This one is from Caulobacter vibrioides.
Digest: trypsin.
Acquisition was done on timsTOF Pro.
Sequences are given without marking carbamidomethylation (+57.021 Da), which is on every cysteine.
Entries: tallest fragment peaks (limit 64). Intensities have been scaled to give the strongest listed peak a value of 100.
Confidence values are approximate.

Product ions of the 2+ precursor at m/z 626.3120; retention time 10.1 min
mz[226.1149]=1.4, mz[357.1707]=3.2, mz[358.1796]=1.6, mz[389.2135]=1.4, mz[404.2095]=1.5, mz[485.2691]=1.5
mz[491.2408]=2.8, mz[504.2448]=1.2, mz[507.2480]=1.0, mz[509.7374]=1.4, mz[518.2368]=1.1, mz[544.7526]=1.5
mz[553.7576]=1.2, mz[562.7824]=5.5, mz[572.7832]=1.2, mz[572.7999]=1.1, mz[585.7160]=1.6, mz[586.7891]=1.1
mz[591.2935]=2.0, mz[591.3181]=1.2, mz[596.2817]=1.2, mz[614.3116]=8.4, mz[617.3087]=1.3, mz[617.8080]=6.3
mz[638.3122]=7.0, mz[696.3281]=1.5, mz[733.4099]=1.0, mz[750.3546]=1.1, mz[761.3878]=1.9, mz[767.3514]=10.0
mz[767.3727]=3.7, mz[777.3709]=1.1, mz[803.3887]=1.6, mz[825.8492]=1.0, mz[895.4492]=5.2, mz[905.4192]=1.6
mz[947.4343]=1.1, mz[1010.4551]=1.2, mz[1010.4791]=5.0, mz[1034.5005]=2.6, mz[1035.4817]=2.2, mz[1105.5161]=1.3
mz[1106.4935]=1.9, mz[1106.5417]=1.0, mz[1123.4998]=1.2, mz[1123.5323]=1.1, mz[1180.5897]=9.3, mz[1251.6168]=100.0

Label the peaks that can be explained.
357.17 is b4, 404.21 is y4, 485.27 is b5, 491.24 is y5, 544.75 is b11-NH3²⁺, 614.31 is b6, 617.31 is prec-H2O²⁺, 617.81 is prec-NH3²⁺, 638.31 is y6, 761.39 is b7, 767.35 is y7, 895.45 is y8, 905.42 is b9, 1010.48 is y9, 1105.52 is b11, 1106.54 is y10-NH3, 1180.59 is y11, 1251.62 is prec

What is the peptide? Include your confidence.
  AGLDKEFSGEAK	99%

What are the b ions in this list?
b4, b5, b6, b7, b9 and b11.

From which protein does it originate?
Energy-dependent translational throttle protein EttA (ettA, A0A290MH46), residues 54 to 65; number of other genes with the same peptide: 1.

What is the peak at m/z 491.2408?
The peak at m/z 491.2408 is assigned to y5, which represents the last 5 residues (SGEAK), charge 1+.